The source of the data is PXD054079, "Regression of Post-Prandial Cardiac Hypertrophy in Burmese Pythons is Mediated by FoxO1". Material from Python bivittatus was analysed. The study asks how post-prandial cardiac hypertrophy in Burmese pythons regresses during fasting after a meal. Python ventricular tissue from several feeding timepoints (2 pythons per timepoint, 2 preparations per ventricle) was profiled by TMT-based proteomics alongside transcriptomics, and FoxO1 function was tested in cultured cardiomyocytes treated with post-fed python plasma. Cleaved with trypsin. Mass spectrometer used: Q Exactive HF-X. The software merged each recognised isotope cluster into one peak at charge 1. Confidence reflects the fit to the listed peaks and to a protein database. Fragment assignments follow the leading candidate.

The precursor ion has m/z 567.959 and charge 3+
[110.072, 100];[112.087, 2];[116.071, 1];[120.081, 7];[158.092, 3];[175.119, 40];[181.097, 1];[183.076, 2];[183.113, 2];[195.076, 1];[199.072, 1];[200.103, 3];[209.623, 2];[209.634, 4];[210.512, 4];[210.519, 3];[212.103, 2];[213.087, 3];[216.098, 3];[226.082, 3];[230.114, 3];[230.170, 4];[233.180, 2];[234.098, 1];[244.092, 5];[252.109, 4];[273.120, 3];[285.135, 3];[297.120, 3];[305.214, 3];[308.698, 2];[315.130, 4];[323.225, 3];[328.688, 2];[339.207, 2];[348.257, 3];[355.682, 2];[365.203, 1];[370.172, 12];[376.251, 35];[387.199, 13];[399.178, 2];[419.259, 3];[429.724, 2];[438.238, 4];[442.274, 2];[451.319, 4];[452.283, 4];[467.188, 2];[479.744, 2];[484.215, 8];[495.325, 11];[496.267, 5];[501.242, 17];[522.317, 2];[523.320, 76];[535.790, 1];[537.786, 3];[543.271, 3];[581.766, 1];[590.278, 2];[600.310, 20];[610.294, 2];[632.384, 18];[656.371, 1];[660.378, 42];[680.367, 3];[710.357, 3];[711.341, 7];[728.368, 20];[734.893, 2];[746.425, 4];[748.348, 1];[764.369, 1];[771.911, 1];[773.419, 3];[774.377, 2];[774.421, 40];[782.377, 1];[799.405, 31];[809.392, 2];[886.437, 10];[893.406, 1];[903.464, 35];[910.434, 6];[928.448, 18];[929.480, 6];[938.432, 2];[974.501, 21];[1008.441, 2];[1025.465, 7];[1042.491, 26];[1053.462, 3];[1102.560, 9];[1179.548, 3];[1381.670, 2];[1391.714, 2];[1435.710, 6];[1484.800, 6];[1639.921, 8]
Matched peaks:
  110.072 imm(H)
  112.087 imm(R-NH3)
  120.081 imm(F)
  158.092 y1-NH3
  175.119 y1
  200.103 internal-AQ
  212.103 internal-NP
  213.087 internal-PD
  216.098 internal-NE-CO
  226.082 internal-NE-H2O
  244.092 internal-NE
  252.109 internal-HN
  273.120 y2-NH3
  285.135 internal-FH
  297.120 internal-NEA-H2O
  305.214 tag ion
  315.130 internal-NEA
  348.257 a1
  355.682 y6-H2O 2+
  370.172 y3-NH3
  376.251 b1
  387.199 y3
  399.178 internal-FHN
  484.215 y4-NH3
  495.325 a2
  501.242 y4
  523.320 b2
  543.271 b7-NH3 2+
  581.766 y10-NH3 2+
  590.278 y10 2+
  600.310 y5
  632.384 a3
  660.378 b3
  710.357 y6-H2O
  711.341 y6-NH3
  728.368 y6
  746.425 a4
  774.421 b4
  782.377 y7-NH3
  799.405 y7
  886.437 b5-NH3
  903.464 b5
  910.434 y8-H2O
  928.448 y8
  974.501 b6
  1025.465 y9-NH3
  1042.491 y9
  1102.560 b7
  1179.548 y10
First choice: (tmtpro)-AFHNEAQVNPDR (prob. 99%)
Molecular formula: C67[13C]7H113N21[15N]2O23
Explained intensity: 84%
Bonds covered: 10 of 11
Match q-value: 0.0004
Source protein: T-complex protein 1 subunit alpha (TCP1, A0A9F2R870)
Observed mass: 1700.855 Da
Order not shown by the fragments: P10-D11